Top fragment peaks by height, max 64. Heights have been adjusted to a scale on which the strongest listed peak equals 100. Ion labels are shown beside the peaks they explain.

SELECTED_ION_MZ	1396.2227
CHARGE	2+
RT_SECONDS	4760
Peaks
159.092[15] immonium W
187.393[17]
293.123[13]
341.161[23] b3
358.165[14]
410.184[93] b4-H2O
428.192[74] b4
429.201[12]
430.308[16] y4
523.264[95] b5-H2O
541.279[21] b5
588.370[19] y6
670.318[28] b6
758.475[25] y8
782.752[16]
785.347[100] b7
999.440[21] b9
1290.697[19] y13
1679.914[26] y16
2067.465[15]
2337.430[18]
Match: (+26)-AGWSLEDVDIFEINEAFAAVSAAIVK
Assignment confidence: possible

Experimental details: The sample analysed here came from Homo sapiens. Conditions of this sample: run type: fraction series; material: kidney cortex biopsy, pooled; fraction: gel slice 16. Digestion of the proteins employed trypsin. The mass spectrometer was Q Exactive HF.